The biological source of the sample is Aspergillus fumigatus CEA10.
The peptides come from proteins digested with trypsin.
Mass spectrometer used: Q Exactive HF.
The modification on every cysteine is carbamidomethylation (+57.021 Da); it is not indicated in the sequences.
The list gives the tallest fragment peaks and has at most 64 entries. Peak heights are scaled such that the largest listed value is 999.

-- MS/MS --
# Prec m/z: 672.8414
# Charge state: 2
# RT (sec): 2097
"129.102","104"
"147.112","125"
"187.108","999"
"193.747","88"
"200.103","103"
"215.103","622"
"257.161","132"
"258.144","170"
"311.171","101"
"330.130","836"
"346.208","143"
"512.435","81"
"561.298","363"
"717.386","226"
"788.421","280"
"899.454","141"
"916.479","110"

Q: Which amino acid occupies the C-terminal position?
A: Lysine (K).

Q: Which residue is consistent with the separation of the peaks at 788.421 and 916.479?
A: The residue mass of glutamine (Q) is 128.059, which matches the gap of 128.058.

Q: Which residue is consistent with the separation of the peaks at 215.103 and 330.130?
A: The gap is 115.027, which matches aspartate (D), residue mass 115.027.

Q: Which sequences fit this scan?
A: DVDVQAGVGSAAQK, 0.99

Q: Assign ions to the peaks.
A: 147.11 (y1) | 346.21 (y3) | 561.30 (y6) | 717.39 (y8) | 788.42 (y9) | 916.48 (y10) | 215.10 (b2) | 330.13 (b3) | 129.10 (y1-H2O) | 257.16 (y2-H2O) | 258.14 (y2-NH3) | 899.45 (y10-NH3) | 187.11 (a2) | 200.10 (internal QA)

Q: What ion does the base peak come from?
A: The ion observed at m/z 187.108 is a2. It represents the first 2 residues (DV), charge 1+, minus CO.

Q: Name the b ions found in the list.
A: b2 and b3.

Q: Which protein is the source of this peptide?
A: Uncharacterized protein (KXV57_006215, A0A229W892), residues 235 to 248.

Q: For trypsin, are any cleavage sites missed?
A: None.